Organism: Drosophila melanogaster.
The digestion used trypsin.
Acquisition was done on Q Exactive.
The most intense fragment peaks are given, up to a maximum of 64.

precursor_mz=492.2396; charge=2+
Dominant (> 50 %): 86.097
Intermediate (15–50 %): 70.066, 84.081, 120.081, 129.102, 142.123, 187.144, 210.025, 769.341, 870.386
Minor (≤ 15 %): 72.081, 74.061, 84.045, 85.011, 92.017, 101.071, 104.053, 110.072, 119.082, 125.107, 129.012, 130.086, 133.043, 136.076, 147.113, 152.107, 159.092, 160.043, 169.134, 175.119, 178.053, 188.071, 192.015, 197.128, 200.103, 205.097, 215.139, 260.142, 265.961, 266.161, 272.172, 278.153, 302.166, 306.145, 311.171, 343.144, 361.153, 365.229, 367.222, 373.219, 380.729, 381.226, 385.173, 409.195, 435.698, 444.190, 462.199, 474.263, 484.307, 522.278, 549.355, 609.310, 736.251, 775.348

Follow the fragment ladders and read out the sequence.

The precursor ion (m/z 492.2396, charge 2+) has a neutral mass of 982.465 Da.

y ladder as read from the C-terminus, with water plus a proton (19.018) as the base:
y1 147.113: +128.095 = K
y2 278.153: +131.040 = M
y3 409.195: +131.042 = M
y4 522.278: +113.083 = L/I
y5 609.310: +87.032 = S
y6 769.341: +160.031 = C(+57.02)
y7 870.386: +101.045 = T
Going from the last y ion to the whole peptide (MH+): 113.09 = L/I

Start at 1.007 (a proton) and follow the b series from the N-terminus:
b2 215.139: +214.132 = a gap consistent with L/I + T
b4 462.199: +247.060 = a gap consistent with C(+57.02) + S

The matched peptide reads LTC(cam)SLMMK and has a calculated mass of 982.465 Da. Caveat: nothing in these steps tells L from I.

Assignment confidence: 0.99
Peak identities: y1 at 147.113 | y2 at 278.153 | y3 at 409.195 | y4 at 522.278 | y5 at 609.310 | y6 at 769.341 | y6++ at 385.173 | y7 at 870.386 | y7++ at 435.698 | b2 at 215.139 | b4 at 462.199 | y1-H2O at 129.102 | y1-NH3 at 130.086 | y2-H2O at 260.142 | b2-H2O at 197.128 | b4-H2O at 444.190 | a2 at 187.144 | C(cam)SL-H2O internal at 343.144 | C(cam)SL internal at 361.153 | immonium T at 74.061 | immonium K-NH3 at 84.081 | immonium L/I at 86.097 | immonium M at 104.053 | immonium C(cam) at 133.043